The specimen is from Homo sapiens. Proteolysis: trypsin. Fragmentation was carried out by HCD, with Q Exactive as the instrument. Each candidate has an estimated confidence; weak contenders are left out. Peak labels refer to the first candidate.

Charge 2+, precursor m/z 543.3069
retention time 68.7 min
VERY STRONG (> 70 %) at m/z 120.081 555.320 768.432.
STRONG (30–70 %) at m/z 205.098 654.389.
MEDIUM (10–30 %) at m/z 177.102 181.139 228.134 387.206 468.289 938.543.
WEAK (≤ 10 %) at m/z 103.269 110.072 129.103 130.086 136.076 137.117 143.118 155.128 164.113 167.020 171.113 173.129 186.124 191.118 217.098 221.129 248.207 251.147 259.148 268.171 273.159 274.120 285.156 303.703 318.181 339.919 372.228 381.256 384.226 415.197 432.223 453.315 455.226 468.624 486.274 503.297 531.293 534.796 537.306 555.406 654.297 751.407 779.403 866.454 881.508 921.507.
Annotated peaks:
| m/z | ion |
|---|---|
| 181.139 | y1 +R(+6) |
| 268.171 | y2 +S |
| 381.256 | y3 +I |
| 468.289 | y4 +S |
| 555.320 | y5 +S |
| 654.389 | y6 +V |
| 768.432 | y7 +N |
| 881.508 | y8 +L |
| 938.543 | y9 +G |
| 205.098 | b2 +FG |
| 318.181 | b3 +L |
| 432.223 | b4 +N |
| 531.293 | b5 +V |
| 164.113 | y1-NH3 |
| 251.147 | y2-NH3 |
| 537.306 | y5-H2O |
| 751.407 | y7-NH3 |
| 921.507 | y9-NH3 |
| 415.197 | b4-NH3 |
| 177.102 | a2 |
| 503.297 | a5 |
| 534.796 | p-NH3++ |
| 143.118 | GL-CO internal |
| 171.113 | GL internal |
| 228.134 | LN internal |
| 285.156 | GLN internal |
| 384.226 | GLNV internal |
| 120.081 | immonium F |
First choice: FGLNVSSISR(+6)
Assignment confidence: 99%
Modified residues: a heavy SILAC label on R10; Calculated monoisotopic mass: 1084.5972 Da; Matched intensity: 80%; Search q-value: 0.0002; Source protein: SAP domain-containing ribonucleoprotein (SARNP, P82979); Protein positions: 157-166; Protein's organism: Homo sapiens; Precursor neutral mass: 1084.599 Da; Order not shown by the fragments: none